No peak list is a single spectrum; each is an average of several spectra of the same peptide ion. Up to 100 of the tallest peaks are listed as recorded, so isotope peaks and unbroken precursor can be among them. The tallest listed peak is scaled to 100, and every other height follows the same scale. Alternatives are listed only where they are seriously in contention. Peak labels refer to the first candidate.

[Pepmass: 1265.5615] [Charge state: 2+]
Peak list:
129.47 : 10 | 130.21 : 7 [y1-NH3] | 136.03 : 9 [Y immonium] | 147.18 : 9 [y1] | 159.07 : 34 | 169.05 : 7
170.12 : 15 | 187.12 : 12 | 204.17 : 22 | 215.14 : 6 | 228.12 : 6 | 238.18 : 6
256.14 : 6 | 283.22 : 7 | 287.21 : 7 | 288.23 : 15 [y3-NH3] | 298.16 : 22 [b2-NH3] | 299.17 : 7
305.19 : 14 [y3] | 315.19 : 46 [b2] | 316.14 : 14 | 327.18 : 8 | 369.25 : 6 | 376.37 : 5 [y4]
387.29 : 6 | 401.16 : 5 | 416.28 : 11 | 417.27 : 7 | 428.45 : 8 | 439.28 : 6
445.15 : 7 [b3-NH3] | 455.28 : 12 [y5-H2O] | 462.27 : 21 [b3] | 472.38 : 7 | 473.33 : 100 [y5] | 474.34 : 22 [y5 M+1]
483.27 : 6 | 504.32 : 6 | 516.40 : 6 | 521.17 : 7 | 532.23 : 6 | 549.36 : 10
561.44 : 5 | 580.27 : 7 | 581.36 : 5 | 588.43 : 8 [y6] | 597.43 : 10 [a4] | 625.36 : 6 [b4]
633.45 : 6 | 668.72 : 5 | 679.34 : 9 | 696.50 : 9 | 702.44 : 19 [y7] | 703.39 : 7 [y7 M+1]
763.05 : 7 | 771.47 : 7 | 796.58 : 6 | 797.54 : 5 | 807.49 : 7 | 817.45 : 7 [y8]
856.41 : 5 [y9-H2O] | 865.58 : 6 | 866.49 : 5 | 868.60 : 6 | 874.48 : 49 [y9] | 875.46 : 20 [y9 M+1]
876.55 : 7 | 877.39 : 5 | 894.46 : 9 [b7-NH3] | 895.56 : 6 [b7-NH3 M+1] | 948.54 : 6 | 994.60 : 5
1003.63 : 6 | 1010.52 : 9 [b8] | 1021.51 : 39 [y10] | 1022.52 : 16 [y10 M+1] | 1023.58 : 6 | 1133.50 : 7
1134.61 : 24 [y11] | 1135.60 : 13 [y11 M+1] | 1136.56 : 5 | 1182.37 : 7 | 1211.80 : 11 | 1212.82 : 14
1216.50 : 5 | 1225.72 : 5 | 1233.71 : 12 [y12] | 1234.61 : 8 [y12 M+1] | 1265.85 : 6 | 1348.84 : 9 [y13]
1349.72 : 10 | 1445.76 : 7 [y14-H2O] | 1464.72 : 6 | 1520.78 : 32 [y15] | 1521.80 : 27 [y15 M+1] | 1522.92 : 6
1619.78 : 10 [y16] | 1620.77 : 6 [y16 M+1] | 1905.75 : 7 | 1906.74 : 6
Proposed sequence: WQFYGDNVGDDVLFGDNDPASAK
Conf.: high
Formula: C113H156N28O39
Theoretical neutral mass: 2529.1084 Da

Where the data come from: Sample: Zea mays. Fragmented using HCD. Fragments were measured at unit resolution, so match them within 0.5 m/z.